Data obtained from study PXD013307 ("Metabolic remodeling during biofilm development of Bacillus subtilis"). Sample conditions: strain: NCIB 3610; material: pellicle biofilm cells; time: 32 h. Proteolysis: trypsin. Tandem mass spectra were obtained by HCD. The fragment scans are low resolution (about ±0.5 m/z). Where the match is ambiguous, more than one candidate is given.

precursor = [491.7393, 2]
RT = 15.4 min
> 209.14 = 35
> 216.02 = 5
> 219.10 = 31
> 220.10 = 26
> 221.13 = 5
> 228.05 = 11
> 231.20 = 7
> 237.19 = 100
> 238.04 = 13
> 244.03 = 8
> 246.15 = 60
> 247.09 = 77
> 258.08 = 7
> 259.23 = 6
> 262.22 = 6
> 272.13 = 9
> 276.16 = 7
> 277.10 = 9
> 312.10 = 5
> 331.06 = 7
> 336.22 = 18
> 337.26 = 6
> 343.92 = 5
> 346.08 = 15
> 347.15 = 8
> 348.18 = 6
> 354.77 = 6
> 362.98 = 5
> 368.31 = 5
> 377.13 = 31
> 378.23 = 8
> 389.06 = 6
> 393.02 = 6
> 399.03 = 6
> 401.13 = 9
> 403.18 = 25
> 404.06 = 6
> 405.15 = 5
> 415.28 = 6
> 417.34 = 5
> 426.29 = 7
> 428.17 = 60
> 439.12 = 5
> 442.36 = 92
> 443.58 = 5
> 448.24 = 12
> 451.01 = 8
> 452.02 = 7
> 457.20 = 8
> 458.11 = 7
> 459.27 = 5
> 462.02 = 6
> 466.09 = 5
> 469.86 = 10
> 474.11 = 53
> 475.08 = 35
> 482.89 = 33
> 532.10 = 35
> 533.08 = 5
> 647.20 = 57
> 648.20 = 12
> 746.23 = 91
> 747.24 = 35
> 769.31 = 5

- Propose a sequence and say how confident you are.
  VHVDEGGNR (very strong, 99%)

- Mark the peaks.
  a2: 209.14
b2-H2O: 219.10
b2: 237.19
y2-NH3: 272.13
b3: 336.22
y3: 346.08
y4: 403.18
y4 M+1: 404.06
y8++: 442.36
prec-H2O++: 482.89
y5: 532.10
y5 M+1: 533.08
y6: 647.20
y6 M+1: 648.20
y7: 746.23
y7 M+1: 747.24

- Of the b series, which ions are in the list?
  b2 and b3.

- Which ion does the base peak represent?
  The identity of the m/z 237.19 peak is b2: the first 2 residues (VH), charge 1+.